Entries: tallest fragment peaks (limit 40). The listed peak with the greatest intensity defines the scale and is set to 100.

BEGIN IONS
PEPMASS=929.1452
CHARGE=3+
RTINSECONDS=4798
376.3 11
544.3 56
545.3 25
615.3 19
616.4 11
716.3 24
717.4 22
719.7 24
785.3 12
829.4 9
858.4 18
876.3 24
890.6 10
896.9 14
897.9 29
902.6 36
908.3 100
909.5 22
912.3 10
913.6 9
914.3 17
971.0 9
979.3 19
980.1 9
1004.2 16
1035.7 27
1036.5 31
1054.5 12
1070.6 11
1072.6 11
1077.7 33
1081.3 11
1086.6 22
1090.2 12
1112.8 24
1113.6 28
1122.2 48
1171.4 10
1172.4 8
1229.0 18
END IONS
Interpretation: [TMT6plex]-TPSGNVWVTHEEM[Oxidation]ENLTAPAK[TMT6plex]
How sure: confident
Alternative assignments: none
Mass error: -0.7 ppm
Intensity explained: 46%
Cleavages seen: 11 of 20
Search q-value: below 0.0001
Source protein: Liprin-alpha-2 (Ppfia2, Q8BSS9)
Location: 975-995
Species: Mus musculus
Precursor neutral mass: 2784.414 Da
Order taken from the database: T1-V6, H10-E11, E12-M13, E14-N15, P19-A20
Matched peaks: y1+ = 376.3, y3+ = 544.3, y3+ M+1 = 545.3, y4+ = 615.3, y5+ = 716.3, b11++ = 719.7, b6+ = 785.3, y6+ = 829.4, y13++ = 858.4, y14++ = 908.3, b15++ = 979.3, b16++ = 1035.7, y8-H2O+ = 1054.5, b8+ = 1070.6, y8+ = 1072.6, b9+ = 1171.4, b9+ M+1 = 1172.4

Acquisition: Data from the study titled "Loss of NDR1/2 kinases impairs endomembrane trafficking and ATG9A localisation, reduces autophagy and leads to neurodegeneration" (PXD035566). Sample origin: Mus musculus. Hippocampus lysis, trypsin digestion, TMT 10-plex labelling, pooling, C18 cleanup, sequential TiO2/Fe-NTA phosphoenrichment (flow-through for total proteome), high-pH reversed-phase fractionation; DDA on Orbitrap Eclipse with HCD MS2 or SPS MS3. Experimental condition: strain: C57BL/6J background; material: hippocampus; time: postnatal day 20; extract: total proteome (phospho-enrichment flow-through), high-pH reversed-phase fraction; tmt mix: 5 control and 5 Ndr1/2 double knockout hippocampi; fraction: high-pH fraction 4. Peptides were generated by digestion with trypsin. Acquisition: CID on Orbitrap Eclipse. Fragments were measured at unit resolution, so match them within 0.5 m/z.